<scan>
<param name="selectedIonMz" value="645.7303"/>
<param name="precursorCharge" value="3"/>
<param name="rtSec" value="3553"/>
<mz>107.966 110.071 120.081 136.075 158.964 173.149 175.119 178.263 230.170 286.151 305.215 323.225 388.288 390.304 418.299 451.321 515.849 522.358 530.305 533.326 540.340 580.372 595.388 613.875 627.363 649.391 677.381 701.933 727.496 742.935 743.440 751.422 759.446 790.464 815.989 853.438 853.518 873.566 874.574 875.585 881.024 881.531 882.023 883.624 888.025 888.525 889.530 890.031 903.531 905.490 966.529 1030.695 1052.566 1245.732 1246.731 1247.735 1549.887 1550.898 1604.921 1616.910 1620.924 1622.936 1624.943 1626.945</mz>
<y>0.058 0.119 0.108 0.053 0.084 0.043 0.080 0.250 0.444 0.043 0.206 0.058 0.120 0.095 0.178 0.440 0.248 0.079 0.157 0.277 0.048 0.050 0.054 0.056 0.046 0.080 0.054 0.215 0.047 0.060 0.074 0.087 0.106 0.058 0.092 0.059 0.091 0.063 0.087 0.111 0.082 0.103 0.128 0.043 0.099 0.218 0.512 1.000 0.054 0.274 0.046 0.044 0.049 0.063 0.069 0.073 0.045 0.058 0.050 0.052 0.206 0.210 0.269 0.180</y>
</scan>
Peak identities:
- 451.321: y1+ +K[+304.2071]
- 883.624: y2+ +K[+304.2071]
- 1030.695: y3+ +F
- 515.849: y3++
- 701.933: y7++
- 759.446: y8++ +D
- 418.299: b1+ +[+304.2071]-I
- 533.326: b2+ +D
- 677.381: b4+ +GS
- 790.464: b5+ +L
- 905.490: b6+ +D
- 1052.566: b7+ +F
- 742.935: b8++ +K[+304.2071]
- 390.304: a1+
- 120.081: F immonium
- 305.215: whole tag
- 743.440: b8++ iso1
First choice: [+304.2071]-IDGSLDFK[+304.2071]K[+304.2071]
Estimated confidence: 99%
Modified residues: a TMTpro tag on the N-terminus, a TMTpro tag on K8 and a TMTpro tag on K9; Molecular formula: C70[13C]21H150N14[15N]6O24; Monoisotopic mass: 1934.1658 Da; Precursor error: +1.7 ppm; Cleavages seen: 7 of 8; Protein match: Fibrinogen gamma chain (Fgg, Q8VCM7); Taxon: Mus musculus; Observed mass: 1934.169 Da; Stretches of unproven order: G3-S4

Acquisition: Derived from Mus musculus. Conditions of this sample: material: heart. The proteins were cleaved with trypsin. Instrument and fragmentation method: Orbitrap Fusion Lumos, HCD.